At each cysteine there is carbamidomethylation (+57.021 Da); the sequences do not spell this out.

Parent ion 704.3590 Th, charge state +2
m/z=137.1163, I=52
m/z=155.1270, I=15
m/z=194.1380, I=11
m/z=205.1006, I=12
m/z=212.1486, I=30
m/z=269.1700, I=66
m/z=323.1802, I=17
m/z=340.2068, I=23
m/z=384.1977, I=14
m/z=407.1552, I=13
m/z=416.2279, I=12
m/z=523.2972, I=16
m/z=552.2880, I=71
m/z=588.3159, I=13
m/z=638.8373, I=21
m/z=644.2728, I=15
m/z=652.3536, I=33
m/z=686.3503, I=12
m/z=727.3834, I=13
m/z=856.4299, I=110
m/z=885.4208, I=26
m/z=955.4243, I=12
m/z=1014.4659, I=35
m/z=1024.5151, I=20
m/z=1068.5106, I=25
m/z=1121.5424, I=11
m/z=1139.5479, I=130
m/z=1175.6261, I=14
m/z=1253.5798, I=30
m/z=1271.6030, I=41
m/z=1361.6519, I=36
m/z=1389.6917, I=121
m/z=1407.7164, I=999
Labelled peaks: 137.1163: y1-H2O, 155.1270: y1, 194.1380: b2, 269.1700: y2, 384.1977: y3, 523.2972: b5, 552.2880: y5, 727.3834: b7, 856.4299: b8, 885.4208: y8, 1014.4659: y9, 1024.5151: b10, 1121.5424: b11-H2O, 1139.5479: b11, 1253.5798: b12, 1271.6030: y12, 1407.7164: parent
Sequence: K(+8)GTVEGFEPADNK(+8) (confidence 99%)
Modified residues: a heavy SILAC label on K1 and a heavy SILAC label on K13 | Elemental formula: C48[13C]12H94N12[15N]4O22 | Cleavages seen: 9 of 12 | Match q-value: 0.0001 | From protein: Signal recognition particle 14 kDa protein (SRP14, P37108) | Protein positions: 43-55 | Precursor neutral mass: 1406.703 Da

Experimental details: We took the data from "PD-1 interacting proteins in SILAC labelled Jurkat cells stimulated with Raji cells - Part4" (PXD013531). The sample originates from Homo sapiens. The proteins underwent trypsin digestion. The instrument used was Orbitrap Fusion Lumos. Fragment peaks have been charge-reduced to 1+ wherever their charge could be determined.